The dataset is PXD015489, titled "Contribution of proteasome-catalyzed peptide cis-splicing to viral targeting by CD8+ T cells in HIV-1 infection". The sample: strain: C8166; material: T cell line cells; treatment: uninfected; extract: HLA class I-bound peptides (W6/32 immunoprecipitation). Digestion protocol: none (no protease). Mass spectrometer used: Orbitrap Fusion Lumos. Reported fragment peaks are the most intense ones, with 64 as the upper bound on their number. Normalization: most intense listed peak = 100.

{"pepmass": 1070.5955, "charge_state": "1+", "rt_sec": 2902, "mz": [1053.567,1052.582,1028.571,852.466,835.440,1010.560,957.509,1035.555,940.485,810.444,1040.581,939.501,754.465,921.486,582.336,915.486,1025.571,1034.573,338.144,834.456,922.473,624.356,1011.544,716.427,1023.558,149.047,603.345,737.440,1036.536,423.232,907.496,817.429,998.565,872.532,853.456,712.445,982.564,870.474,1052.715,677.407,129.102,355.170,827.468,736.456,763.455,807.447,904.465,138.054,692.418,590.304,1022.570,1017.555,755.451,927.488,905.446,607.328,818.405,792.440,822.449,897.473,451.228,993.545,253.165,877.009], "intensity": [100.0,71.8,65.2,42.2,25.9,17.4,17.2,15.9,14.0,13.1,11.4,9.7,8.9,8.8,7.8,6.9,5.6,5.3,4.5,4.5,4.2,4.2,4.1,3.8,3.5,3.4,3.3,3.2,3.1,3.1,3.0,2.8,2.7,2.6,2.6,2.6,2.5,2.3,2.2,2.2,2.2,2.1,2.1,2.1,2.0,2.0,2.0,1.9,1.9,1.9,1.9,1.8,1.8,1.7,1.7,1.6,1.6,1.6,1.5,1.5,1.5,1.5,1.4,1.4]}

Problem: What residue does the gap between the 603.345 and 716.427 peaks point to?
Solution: For a gap of 113.082, the match is leucine or isoleucine (L/I), with residue mass 113.084.

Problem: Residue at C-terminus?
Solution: The residue is leucine or isoleucine (L/I).

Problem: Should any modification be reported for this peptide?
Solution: Yes. Mods: cyclisation to pyroglutamate on the N-terminus.

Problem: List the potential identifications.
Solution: (pyro)-QSRIRIDSL
Assignment confidence: firm, 99%

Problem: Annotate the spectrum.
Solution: 603.345 (y5), 716.427 (y6), 872.532 (y7), 355.170 (b3), 624.356 (b5), 737.440 (b6), 852.466 (b7), 939.501 (b8), 451.228 (b4-NH3), 607.328 (b5-NH3), 834.456 (b7-H2O), 835.440 (b7-NH3), 921.486 (b8-H2O), 922.473 (b8-NH3), 1052.582 (prec-H2O), 1053.567 (prec-NH3)

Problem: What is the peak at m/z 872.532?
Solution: You are looking at y7 at m/z 872.532, which corresponds to the last 7 residues (RIRIDSL), charge 1+.

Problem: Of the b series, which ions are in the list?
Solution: b3, b5, b6, b7 and b8.

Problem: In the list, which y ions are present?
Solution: y5, y6 and y7.

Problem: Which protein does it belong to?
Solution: Prelamin-A/C (LMNA, P02545), residues 294 to 302.